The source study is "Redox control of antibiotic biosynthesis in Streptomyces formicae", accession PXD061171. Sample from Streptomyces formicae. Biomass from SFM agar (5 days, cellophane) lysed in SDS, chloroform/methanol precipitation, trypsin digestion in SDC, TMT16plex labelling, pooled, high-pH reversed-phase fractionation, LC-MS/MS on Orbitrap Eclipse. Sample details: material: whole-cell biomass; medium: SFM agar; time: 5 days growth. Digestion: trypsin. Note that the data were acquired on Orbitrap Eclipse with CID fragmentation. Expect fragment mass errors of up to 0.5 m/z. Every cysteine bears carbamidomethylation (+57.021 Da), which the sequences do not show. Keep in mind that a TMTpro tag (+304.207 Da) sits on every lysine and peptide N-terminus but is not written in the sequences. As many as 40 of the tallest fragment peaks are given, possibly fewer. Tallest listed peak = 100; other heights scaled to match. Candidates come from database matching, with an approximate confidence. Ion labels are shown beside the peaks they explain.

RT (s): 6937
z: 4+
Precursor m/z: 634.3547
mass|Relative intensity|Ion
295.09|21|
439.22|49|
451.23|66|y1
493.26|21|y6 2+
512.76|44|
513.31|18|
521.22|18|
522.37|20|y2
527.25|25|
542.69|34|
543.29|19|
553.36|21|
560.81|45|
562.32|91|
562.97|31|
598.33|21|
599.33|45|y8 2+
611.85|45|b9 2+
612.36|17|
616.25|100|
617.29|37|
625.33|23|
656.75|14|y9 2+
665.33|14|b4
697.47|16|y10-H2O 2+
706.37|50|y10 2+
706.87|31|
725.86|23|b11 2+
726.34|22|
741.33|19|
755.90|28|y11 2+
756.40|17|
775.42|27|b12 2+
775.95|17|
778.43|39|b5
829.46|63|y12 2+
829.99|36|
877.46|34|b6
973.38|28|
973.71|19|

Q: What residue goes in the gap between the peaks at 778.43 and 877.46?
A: The residue matching the gap of 99.03 is valine (V), residue mass 99.07.

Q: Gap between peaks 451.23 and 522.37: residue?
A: The two peaks differ by 71.14; this matches alanine (A), residue mass 71.04.

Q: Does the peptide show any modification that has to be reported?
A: No.

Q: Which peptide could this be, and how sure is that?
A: GSDTLVFVVDLVDSFNAK, 0.99

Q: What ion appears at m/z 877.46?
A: Peak at m/z 877.46, assigned b6: the first 6 residues (GSDTLV), charge 1+.

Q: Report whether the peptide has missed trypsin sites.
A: No site was missed.

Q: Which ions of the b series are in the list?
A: b4, b5, b6, b9, b11 and b12.